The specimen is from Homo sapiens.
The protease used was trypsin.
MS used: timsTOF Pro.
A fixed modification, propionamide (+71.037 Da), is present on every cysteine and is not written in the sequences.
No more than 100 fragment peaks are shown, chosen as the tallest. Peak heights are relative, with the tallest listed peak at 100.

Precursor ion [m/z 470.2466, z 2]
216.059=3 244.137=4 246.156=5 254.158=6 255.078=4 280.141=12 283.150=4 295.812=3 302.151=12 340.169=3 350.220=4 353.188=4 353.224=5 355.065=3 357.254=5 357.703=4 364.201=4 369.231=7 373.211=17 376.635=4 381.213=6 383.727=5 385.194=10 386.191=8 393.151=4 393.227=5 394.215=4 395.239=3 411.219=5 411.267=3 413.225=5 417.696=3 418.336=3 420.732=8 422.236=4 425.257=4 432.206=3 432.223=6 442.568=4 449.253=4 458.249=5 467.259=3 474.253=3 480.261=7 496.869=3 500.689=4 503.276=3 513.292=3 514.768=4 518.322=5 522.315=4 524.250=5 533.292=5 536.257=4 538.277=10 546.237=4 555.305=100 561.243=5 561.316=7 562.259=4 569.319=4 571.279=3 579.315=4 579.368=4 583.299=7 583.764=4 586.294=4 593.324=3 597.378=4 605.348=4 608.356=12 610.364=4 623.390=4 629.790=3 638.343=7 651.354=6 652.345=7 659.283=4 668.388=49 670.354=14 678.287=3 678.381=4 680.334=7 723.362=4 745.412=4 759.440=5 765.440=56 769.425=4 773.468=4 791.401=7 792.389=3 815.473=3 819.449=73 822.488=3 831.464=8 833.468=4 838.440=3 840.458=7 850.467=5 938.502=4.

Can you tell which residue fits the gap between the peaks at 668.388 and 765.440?
Subtraction gives 97.052, which matches the residue mass of proline (P) (97.053).

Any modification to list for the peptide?
No, none to report.

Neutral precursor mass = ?
938.479 Da, from (m/z − 1.00728) × 2.

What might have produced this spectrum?
CPLPRPW (98%)

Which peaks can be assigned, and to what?
y(2) 302.151
b(3) 385.194
y(3) 458.249
y(4)-17 538.277
y(4) 555.305
b(5) 638.343
y(5)-17 651.354
y(5) 668.388
y(6) 765.440

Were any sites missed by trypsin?
Zero missed sites.

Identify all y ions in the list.
y2, y3, y4, y5 and y6.